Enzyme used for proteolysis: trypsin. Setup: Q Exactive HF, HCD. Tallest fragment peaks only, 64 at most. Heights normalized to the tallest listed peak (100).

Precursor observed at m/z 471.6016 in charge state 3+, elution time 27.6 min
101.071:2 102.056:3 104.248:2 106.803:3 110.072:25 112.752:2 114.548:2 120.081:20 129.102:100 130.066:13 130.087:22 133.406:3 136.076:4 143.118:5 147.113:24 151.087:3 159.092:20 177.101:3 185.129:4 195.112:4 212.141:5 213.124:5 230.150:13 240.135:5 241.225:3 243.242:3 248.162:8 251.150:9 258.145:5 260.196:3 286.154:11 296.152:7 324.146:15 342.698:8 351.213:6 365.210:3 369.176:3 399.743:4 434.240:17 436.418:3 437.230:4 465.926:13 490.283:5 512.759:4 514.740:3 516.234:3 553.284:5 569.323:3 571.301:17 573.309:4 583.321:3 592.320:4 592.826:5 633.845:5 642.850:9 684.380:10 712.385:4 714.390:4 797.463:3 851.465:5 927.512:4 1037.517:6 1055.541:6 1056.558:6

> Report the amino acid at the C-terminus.
It is lysine (K).

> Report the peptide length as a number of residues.
11 residues in total.

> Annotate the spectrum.
imm E at 102.06, imm H at 110.07, y1-H2O at 129.10, y1-NH3 at 130.09, y1 at 147.11, imm W at 159.09, b2-H2O at 212.14, b2-NH3 at 213.12, b2 at 230.15, int KE-H2O at 240.14, y2 at 248.16, int LH at 251.15, int KE at 258.15, y4++ at 286.15, int HW-CO at 296.15, int HW at 324.15, y5++ at 342.70, b6++ at 365.21, y3 at 434.24, int LHW at 437.23, precursor-NH3+++ at 465.93, b8++ at 490.28, y4-H2O at 553.28, y4 at 571.30, b9++ at 583.32, y9++ at 592.32, y9++ isotope at 592.83, b10++ at 633.85, y10++ at 642.85, y5 at 684.38, b6-NH3 at 712.39, y6 at 797.46, y8 at 1055.54

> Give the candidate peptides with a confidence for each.
KTKEELLHWTK [0.99]

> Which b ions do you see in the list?
b2, b6, b8, b9 and b10.